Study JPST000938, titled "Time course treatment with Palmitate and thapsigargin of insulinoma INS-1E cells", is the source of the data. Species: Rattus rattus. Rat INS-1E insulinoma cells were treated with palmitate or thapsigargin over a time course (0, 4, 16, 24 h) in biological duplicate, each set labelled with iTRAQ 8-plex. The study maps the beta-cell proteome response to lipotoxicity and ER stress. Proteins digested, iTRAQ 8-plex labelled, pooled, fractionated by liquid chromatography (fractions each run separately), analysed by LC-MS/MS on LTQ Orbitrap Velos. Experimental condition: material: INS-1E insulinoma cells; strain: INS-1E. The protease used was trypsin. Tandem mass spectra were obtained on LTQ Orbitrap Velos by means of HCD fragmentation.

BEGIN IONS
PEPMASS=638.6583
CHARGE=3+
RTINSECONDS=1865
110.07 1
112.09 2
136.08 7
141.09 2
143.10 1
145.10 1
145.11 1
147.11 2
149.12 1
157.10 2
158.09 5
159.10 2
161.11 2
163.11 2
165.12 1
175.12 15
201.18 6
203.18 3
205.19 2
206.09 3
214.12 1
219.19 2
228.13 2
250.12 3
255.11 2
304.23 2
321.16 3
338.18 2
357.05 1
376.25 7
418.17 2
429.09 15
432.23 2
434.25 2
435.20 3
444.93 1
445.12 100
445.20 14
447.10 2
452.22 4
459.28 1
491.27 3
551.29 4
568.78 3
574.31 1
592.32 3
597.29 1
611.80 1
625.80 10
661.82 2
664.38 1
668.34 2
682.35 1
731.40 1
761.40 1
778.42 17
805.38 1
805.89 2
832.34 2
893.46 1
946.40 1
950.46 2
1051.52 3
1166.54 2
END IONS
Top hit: [iTRAQ8plex]-ATDRDTGDGGLVNYR (almost certain)
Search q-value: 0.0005
Precursor neutral mass: 1912.953 Da
Peak labels:
112.09 → immonium R-NH3
136.08 → immonium Y
158.09 → y_1-NH3
175.12 → y_1
228.13 → internal-GGL
321.16 → y_2-NH3
338.18 → y_2
376.25 → b_1
432.23 → b_5²⁺
435.20 → y_3-NH3
452.22 → y_3
459.28 → b_2-H2O
551.29 → y_4
568.78 → b_8²⁺
574.31 → b_3-H2O
592.32 → b_3
597.29 → b_9²⁺
625.80 → b_10²⁺
661.82 → y_12²⁺
664.38 → y_5
682.35 → b_11²⁺
731.40 → b_4-NH3
761.40 → y_7-NH3
778.42 → y_7
893.46 → y_8
950.46 → y_9
1051.52 → y_10
1166.54 → y_11